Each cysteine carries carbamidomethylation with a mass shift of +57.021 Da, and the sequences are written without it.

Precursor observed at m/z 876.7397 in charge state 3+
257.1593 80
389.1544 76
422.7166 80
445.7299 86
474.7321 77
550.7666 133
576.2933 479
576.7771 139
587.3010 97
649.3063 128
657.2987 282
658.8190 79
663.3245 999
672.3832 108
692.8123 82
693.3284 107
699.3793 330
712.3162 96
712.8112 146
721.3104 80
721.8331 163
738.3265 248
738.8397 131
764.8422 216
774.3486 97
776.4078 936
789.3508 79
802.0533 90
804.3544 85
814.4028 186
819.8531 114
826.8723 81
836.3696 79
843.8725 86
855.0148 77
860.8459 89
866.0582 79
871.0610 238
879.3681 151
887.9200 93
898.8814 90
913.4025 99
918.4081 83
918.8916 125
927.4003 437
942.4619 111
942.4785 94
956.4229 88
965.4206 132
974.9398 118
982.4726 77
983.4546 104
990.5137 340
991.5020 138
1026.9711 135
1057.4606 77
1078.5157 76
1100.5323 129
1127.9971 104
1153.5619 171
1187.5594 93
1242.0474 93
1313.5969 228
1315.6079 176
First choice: FTSHLLDQGTSQCYDVLSSDVQK
Est. probability: 99%
Next best: none in contention
PTMs: only the fixed ones
Elemental formula: C112H174N30O41S
Monoisotopic mass: 2627.2173 Da
Share of listed intensity explained: 65%
Measured neutral mass: 2627.197 Da
Ion assignments: y5 (576.2933) | y6 (663.3245) | y7 (776.4078) | y9 (990.5137) | y10 (1153.5619) | y11 (1313.5969) | y11^2+ (657.2987) | y13^2+ (764.8422) | y15^2+ (843.8725) | y17^2+ (965.4206) | y19^2+ (1078.5157) | b6 (699.3793) | b7 (814.4028) | b8 (942.4619) | b10 (1100.5323) | b10^2+ (550.7666) | b11 (1187.5594) | b12 (1315.6079) | b13^2+ (738.3265) | b14^2+ (819.8531) | b17^2+ (983.4546) | b18^2+ (1026.9711) | b20^2+ (1127.9971) | y2-H2O (257.1593) | y12-H2O^2+ (712.3162) | y12-NH3^2+ (712.8112) | y17-H2O^2+ (956.4229) | b12-H2O^2+ (649.3063) | b17-NH3^2+ (974.9398) | parent-NH3^3+ (871.0610)

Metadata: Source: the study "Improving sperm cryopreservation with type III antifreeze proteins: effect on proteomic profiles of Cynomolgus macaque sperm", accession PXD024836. Sample conditions: organism: Macaca fascicularis; material: sperm. Enzyme: trypsin. Instrument for these spectra: timsTOF Pro.